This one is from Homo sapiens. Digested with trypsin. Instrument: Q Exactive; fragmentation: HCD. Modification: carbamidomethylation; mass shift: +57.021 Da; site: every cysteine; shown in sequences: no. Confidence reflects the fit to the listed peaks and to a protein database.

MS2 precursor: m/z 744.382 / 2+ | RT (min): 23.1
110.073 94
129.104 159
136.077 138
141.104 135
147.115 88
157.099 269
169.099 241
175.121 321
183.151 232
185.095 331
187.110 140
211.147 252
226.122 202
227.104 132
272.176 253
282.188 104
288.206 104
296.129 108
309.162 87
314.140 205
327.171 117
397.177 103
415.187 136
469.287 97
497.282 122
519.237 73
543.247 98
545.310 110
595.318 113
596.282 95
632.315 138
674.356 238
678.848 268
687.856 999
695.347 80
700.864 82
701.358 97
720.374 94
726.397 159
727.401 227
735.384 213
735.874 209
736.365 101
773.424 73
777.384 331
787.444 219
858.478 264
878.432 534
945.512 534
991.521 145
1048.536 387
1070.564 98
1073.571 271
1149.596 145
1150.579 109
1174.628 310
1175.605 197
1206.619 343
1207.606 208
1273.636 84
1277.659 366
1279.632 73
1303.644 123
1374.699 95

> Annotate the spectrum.
y1 +R 175.121 | y2 +I 288.206 | y4 +QE 545.310 | y5 +E 674.356 | y6 +I 787.444 | y7 +A 858.478 | y8 +S 945.512 | y9 +Q 1073.571 | y10 +T 1174.628 | y12(2+) +PE 700.864 | b2 +SP 185.095 | b3 +E 314.140 | b4 +T 415.187 | b5 +Q 543.247 | b3-H2O 296.129 | b4-H2O 397.177 | a2 157.099

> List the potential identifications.
SPETQSAIEQEIR
How sure: 99%
Could also be: none

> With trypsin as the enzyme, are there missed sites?
None were missed.

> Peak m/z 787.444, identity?
At m/z 787.444 the ion is y6, which denotes the last 6 residues (IEQEIR), charge 1+.

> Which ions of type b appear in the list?
b2, b3, b4 and b5.

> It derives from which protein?
ATP-dependent zinc metalloprotease YME1L1 (YME1L1, Q96TA2), residues 710 to 722.